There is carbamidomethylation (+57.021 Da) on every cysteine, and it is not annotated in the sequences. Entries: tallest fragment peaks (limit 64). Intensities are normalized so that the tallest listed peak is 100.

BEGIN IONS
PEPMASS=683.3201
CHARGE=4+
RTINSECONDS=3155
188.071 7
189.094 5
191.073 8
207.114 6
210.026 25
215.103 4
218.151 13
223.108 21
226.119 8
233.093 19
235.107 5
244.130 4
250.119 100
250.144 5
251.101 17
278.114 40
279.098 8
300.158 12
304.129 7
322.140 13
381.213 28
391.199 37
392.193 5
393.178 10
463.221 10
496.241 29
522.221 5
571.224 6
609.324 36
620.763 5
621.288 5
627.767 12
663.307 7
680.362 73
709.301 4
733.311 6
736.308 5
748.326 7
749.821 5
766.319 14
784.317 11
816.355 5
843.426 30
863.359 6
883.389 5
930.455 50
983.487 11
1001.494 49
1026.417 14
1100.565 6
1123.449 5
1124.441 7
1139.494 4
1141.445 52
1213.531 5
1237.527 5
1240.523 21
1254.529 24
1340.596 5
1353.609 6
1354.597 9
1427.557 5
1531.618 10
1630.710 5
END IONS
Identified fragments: 218.15 (y2+ +AK), 381.21 (y3+ +Y), 496.24 (y4+ +D), 609.32 (y5+ +I), 680.36 (y6+ +A), 843.43 (y7+ +Y), 930.46 (y8+ +S), 1001.49 (y9+ +A), 1100.57 (y10+ +V), 278.11 (b2+ +NY), 391.20 (b3+ +I), 748.33 (b7+), 766.32 (b13++), 1630.71 (b14+ +V), 983.49 (y9-H2O+), 250.12 (a2+), 207.11 (internal YA-CO), 215.10 (internal DV), 223.11 (internal SY-CO), 233.09 (internal SY-H2O), 235.11 (internal YA), 244.13 (internal DK), 251.10 (internal SY), 279.10 (internal DY), 300.16 (internal AID), 304.13 (internal ASY-H2O), 322.14 (internal ASY), 393.18 (internal ASYA), 463.22 (internal YAID), 522.22 (internal DKDY)
ID: NYIN[+0.9840]GGQFDKDYDVVASYAIDYAK, probability 90%; alternatively NYINGGQ[+0.9840]FDKDYDVVASYAIDYAK, probability 5%
Positional isomers that this scan does not fully resolve.
Share of listed intensity explained: 68%; Cleavages seen: 13 of 23; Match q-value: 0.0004; Residues whose order the peaks leave open: N1-Y2, N4-Q7, F8-D13, A23-K24

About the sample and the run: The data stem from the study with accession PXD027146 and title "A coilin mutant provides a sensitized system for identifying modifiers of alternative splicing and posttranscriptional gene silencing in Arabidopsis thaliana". In terms of species, the sample is from Arabidopsis thaliana. Conditions of this sample: strain: Col-0; material: seedlings; time: 2 weeks old. The protein sample was treated with trypsin for digestion. MS instrument: Q Exactive | fragmentation: HCD.